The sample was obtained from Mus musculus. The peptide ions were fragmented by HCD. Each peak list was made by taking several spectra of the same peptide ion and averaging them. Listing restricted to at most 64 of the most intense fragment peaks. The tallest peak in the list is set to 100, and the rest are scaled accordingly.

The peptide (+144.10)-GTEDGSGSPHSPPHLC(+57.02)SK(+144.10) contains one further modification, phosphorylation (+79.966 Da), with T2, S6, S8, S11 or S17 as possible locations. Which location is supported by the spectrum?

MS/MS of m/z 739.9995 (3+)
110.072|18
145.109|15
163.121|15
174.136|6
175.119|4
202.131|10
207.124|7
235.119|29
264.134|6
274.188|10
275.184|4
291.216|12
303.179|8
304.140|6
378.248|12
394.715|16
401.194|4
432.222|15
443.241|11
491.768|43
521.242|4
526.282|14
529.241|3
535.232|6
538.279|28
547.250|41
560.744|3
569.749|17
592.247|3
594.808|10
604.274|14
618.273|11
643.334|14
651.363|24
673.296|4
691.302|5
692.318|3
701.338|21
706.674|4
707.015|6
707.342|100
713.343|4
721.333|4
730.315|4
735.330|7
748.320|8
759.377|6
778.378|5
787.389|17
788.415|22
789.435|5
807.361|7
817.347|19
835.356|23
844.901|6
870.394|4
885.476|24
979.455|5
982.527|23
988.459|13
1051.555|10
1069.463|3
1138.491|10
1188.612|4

Modification at S11 explains y10^2 at 692.318, b8 at 835.356 and b10 at 1069.463; modification at S8 does not. A fit to b6 at 691.302, b7 at 748.320 and b8 at 835.356 is obtained with S11 and not with S6. A modification at S11 accounts for y7^2 at 491.768, y3 at 538.279 and y6 at 885.476, whereas one at S17 does not. The modification is assigned to S11: (+144.10)-GTEDGSGSPHS(+79.97)PPHLC(+57.02)SK(+144.10).

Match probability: 99%
Fragment assignments:
* 707.342 = prec-H3PO4^3
* 491.768 = y7^2
* 547.250 = b4
* 235.119 = internal-PH
* 538.279 = y3
* 885.476 = y6
* 651.363 = y4
* 982.527 = y7
* 835.356 = b8
* 788.415 = y5
* 817.347 = b8-H2O
* 110.072 = H immonium
* 787.389 = y14-H3PO4^2
* 569.749 = b11-H3PO4^2
* 394.715 = y5^2
* 145.109 = tag ion
* 432.222 = b3
* 604.274 = b5
* 643.334 = y10-H3PO4^2
* 526.282 = y8-H3PO4^2
* 378.248 = y2
* 291.216 = y1
* 443.241 = y6^2
* 618.273 = b12-H3PO4^2
* 1051.555 = y8-H3PO4
* 1138.491 = b11-H3PO4
* 594.808 = y9-H3PO4^2
* 274.188 = y1-NH3
* 202.131 = b1
* 303.179 = b2
* 748.320 = b7
* 207.124 = internal-PH-CO
* 735.330 = b14-H3PO4^2
* 807.361 = a8
* 174.136 = a1
* 844.901 = y15-H3PO4^2
* 691.302 = b6
* 275.184 = a2
* 730.315 = b7-H2O
* 673.296 = b6-H2O
* 1188.612 = y9-H3PO4
* 692.318 = y10^2
* 1069.463 = b10
* 529.241 = b4-H2O